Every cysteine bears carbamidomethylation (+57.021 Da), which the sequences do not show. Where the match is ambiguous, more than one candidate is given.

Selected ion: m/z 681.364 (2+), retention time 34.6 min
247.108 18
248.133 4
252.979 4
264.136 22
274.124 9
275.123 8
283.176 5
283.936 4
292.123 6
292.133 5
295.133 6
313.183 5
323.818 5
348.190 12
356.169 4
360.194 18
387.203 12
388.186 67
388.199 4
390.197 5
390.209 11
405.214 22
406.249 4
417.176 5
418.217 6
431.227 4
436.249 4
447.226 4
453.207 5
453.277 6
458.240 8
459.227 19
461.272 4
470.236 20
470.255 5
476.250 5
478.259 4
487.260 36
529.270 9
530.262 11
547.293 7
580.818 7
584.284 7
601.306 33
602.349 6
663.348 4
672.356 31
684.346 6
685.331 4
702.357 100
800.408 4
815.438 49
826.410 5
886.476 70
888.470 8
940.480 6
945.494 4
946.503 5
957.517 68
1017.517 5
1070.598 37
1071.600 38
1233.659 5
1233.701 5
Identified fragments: 264.136 [a(2)] | 274.124 [b(2)-H2O] | 292.133 [b(2)] | 348.190 [YIA internal] | 387.203 [b(3)-H2O] | 388.186 [b(3)-NH3] | 390.209 [y(3)] | 405.214 [b(3)] | 458.240 [b(4)-H2O] | 459.227 [b(4)-NH3] | 470.236 [y(4)-NH3] | 470.255 [y(9)-H2O^2] | 476.250 [b(4)] | 487.260 [y(4)] | 529.270 [b(5)-H2O] | 530.262 [b(5)-NH3] | 547.293 [b(5)] | 584.284 [y(5)-NH3] | 601.306 [y(5)] | 672.356 [precursor-H2O^2] | 684.346 [y(6)-H2O] | 685.331 [y(6)-NH3] | 702.357 [y(6)] | 815.438 [y(7)] | 886.476 [y(8)] | 940.480 [y(9)-NH3] | 957.517 [y(9)] | 1070.598 [y(10)] | 1071.600 [y(10) isotope] | 1233.659 [y(11)]
Peptide call: QYIAAITNPSQR
Assignment confidence: 99%
Mods: none; Elemental formula: C59H96N18O19; Calculated mass: 1360.7099 Da; Explained intensity: 79%; Bond coverage: 9 of 11; Measured neutral mass: 1360.713 Da; Residues whose order the peaks leave open: S10-R12

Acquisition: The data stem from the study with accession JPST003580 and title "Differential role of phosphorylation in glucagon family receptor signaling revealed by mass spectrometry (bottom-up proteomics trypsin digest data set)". The biological source of the sample is Homo sapiens. Proteins were cut into peptides with trypsin.